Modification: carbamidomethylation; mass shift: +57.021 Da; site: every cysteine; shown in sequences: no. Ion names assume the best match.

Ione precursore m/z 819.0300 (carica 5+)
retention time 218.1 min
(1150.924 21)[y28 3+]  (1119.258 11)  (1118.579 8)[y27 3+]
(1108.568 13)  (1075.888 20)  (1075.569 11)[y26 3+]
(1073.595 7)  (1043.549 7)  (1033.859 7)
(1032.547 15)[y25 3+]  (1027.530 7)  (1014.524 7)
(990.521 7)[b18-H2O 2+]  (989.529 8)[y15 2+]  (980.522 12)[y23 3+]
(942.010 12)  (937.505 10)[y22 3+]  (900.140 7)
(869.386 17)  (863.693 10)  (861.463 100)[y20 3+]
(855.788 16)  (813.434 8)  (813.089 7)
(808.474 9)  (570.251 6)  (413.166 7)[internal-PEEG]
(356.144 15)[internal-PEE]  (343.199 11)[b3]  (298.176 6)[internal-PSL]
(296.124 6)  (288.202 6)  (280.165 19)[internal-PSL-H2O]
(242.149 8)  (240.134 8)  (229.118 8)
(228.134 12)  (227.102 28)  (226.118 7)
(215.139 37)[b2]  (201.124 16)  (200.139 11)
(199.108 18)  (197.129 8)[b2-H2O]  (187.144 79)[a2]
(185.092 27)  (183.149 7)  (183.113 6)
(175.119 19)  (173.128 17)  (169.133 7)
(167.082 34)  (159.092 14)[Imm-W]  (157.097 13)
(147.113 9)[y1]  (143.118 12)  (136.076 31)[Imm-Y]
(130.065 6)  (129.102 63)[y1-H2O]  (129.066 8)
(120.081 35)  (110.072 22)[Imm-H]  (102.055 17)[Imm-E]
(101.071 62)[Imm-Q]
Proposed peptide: TLQPSLPEEGVELDPHVRDCVQTYIREWLIVNRK as its M+1 isotope, 0.90
Modified residues: only the fixed ones
Elemental formula: C181H289N51O55S
Monoisotopic mass: 4089.1106 Da
Protein: Dedicator of cytokinesis protein 8 (DOCK8, Q8NF50)
Protein's organism: Homo sapiens
Observed mass: 4090.114 Da (M+1 peak)
Order not shown by the fragments: T1-L2, P4-L6, G10-V11, L13-D14, P15-D19, C20-R33

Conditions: Sample: Homo sapiens. The proteins had been digested by trypsin. Method used for fragmentation: HCD.